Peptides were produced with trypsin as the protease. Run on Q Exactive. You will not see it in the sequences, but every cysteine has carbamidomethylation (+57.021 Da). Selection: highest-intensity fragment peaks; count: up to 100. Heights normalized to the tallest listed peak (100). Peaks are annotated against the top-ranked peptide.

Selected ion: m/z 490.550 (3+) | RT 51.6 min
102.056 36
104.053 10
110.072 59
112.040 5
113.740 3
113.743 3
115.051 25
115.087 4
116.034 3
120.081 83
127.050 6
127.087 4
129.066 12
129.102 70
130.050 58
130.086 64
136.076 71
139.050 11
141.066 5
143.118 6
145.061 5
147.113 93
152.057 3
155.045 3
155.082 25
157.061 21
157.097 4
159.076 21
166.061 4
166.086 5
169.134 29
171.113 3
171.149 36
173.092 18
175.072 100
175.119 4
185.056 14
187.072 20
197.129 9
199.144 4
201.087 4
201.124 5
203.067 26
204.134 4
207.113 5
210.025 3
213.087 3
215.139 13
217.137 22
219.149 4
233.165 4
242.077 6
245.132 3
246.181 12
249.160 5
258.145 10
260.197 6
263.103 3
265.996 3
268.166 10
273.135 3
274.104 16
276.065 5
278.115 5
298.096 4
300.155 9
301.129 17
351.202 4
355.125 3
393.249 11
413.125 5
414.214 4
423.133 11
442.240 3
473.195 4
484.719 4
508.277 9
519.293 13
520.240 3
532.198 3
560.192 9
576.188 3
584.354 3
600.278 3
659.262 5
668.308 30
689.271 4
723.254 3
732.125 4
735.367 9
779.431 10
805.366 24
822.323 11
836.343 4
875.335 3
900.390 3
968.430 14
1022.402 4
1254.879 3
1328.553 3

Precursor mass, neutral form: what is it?
That works out to 1468.628 Da: (m/z − 1.00728) × 3.

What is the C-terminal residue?
Lysine (K)

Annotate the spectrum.
147.113: y1 +K, 246.181: y2 +V, 393.249: y3 +F, 197.129: y3^2, 508.277: y4 +D, 668.308: y5 +C, 805.366: y6 +H, 968.430: y7 +Y, 484.719: y7^2, 203.067: b2 +DS, 129.102: y1-H2O, 130.086: y1-NH3, 185.056: b2-H2O, 242.077: b3-H2O, 175.072: a2, 127.050: internal-SG-H2O, 145.061: internal-SG, 159.076: internal-GE-CO, 187.072: internal-GE, 263.103: internal-DF, 273.135: internal-YH-CO, 274.104: internal-SGE, 276.065: internal-CD, 298.096: internal-HC, 300.155: internal-GEI, 301.129: internal-YH, 413.125: internal-HCD, 414.214: internal-IYH, 423.133: internal-CDF, 560.192: internal-HCDF, 576.188: internal-YHCD, 102.056: immonium E, 110.072: immonium H, 120.081: immonium F, 136.076: immonium Y

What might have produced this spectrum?
#1 DSGEIYHCDFVK (firm, 99%)

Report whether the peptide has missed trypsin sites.
The peptide contains none.

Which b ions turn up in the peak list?
b2.

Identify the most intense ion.
m/z 175.072 is identified as a2, representing the first 2 residues (DS), charge 1+, minus CO.